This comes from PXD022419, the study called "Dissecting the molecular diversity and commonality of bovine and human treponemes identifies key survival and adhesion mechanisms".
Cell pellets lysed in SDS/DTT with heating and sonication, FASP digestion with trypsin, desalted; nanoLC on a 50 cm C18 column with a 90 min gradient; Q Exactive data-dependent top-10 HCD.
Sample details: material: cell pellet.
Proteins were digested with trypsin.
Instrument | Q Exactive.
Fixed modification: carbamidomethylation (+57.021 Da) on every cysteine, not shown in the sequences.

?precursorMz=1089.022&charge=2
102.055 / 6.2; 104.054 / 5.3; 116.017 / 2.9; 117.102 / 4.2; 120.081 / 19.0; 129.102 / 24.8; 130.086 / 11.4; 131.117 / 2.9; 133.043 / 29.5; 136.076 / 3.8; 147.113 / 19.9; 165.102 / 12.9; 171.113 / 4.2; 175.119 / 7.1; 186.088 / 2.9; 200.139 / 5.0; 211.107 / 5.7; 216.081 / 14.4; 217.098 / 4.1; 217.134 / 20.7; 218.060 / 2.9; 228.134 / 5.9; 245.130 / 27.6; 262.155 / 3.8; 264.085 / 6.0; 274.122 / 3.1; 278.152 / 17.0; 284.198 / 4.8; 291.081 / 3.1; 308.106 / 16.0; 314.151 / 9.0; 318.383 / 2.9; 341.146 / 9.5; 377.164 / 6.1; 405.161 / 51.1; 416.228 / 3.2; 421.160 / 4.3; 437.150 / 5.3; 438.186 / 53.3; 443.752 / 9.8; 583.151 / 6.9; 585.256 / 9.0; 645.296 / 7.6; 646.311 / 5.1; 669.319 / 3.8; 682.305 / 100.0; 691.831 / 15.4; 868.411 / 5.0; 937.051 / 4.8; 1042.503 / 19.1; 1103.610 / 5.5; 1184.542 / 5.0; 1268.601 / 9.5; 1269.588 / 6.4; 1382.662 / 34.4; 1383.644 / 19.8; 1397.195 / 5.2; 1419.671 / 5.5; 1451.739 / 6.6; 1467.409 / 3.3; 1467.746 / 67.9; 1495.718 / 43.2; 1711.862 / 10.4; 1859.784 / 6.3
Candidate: LGLCGEQGARPENIPFCMK
Reliability: very high
Modified residues: only the fixed ones
Molecular formula: C92H149N27O28S3
Theoretical neutral mass: 2176.0228 Da
Intensity explained: 77%
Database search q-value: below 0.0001
From protein: Pyruvate, phosphate dikinase (HMPREF9195_01616, A0AA87NSD1)
Location: 832-850
Observed mass: 2176.029 Da
Order not fixed by the main ion series: L1-G2, C4-Q7, G8-A9, P11-E12
Peak labels: y5 = 682.305 | a14 = 1467.746 | y3 = 438.186 | internal PFC = 405.161 | b14 = 1495.718 | b13 = 1382.662 | imm(C(cam)) = 133.043 | internal PF = 245.130 | y1-H2O = 129.102 | internal PF-CO = 217.134 | y1 = 147.113 | b10 = 1042.503 | imm(F) = 120.081 | y2 = 278.152 | internal FC = 308.106 | b13(2+) = 691.831 | y1-NH3 = 130.086 | internal PEN = 341.146 | b12 = 1268.601 | y4 = 585.256 | imm(E) = 102.055 | internal NI = 228.134 | y12 = 1419.671 | imm(M) = 104.054 | y10(2+) = 646.311 | b9-H2O = 868.411 | internal NI-CO = 200.139 | b3 = 284.198 | y3-NH3 = 421.160 | b2 = 171.113 | internal LC = 274.122 | internal CG = 218.060 | internal QG = 186.088